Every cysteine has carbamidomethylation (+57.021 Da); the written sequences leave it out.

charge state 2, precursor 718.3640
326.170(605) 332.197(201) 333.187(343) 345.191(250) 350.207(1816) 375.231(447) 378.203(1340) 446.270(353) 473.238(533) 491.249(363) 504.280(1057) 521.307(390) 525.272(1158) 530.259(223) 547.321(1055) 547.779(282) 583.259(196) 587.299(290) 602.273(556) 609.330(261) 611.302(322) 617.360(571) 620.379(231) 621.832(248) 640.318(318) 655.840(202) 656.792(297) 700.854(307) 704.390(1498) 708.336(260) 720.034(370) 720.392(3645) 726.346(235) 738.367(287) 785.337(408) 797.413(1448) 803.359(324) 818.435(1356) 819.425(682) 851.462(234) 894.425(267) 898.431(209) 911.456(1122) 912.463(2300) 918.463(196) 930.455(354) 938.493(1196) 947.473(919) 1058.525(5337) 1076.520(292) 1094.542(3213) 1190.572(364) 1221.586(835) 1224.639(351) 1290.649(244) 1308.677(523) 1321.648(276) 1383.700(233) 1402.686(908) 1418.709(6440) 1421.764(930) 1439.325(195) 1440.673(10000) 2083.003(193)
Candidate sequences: {"K[hydroxyisobutyryl]YFNSYTLTGR": "probable, 90%"}
PTMs: hydroxyisobutyrylation on K1
Formula: C66H98N16O20
Monoisotopic mass: 1434.7143 Da
Error: -0.6 ppm
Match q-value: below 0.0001
Organism: Mus musculus
Ion assignments:
1058.525 → y9
350.207 → a2
797.413 → y7
378.203 → b2
525.272 → b3
911.456 → y8
547.321 → y5
1221.586 → y10
446.270 → y4
333.187 → y3
611.302 → y10²⁺
894.425 → y8-NH3
708.336 → b5-H2O
726.346 → b5

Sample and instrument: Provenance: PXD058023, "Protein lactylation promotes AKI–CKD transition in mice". The sample analysed here came from Mus musculus. Protein cleavage by trypsin. Mass spectrometer: timsTOF Pro. Where isotope peaks gave a fragment's charge, it was converted to its singly charged m/z.